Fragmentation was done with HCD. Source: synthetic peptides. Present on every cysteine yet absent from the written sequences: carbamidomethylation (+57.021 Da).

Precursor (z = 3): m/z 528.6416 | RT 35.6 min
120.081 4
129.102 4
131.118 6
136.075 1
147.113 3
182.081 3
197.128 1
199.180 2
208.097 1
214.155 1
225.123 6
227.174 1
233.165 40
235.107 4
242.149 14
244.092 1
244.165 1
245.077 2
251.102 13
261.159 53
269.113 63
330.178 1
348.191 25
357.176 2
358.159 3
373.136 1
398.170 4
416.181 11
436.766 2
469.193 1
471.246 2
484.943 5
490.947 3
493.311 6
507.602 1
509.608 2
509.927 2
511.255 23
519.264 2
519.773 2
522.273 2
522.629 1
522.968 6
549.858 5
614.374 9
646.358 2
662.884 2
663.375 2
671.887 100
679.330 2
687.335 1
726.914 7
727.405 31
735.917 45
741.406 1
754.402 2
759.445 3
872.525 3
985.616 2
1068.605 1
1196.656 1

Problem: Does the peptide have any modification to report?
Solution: Nope.

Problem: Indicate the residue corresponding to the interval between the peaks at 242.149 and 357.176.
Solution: Observed 115.027, residue mass 115.027, matched to aspartate (D).

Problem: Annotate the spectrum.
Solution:
y1+ +K: 147.113
y5+: 646.358
y6+ +L: 759.445
y7+ +L: 872.525
y7++: 436.766
y8+ +I: 985.616
y8++: 493.311
y9++ +I: 549.858
y10++ +E: 614.374
y11++ +D: 671.887
y12++ +Q: 735.917
y12+++: 490.947
b2+ +IQ: 242.149
b3+ +D: 357.176
y1-H2O+: 129.102
y11-H2O++: 662.884
y11-NH3++: 663.375
y12-H2O++: 726.914
y12-NH3++: 727.405
b2-NH3+: 225.123
b4-NH3+: 469.193
a2+: 214.155
parent-NH3+++: 522.968
II-CO internal: 199.180
II internal: 227.174
QD internal: 244.092
DE internal: 245.077
DEI internal: 358.159
QDE internal: 373.136
DEII internal: 471.246

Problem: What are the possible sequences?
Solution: IQDEIILLRSQQK (99%)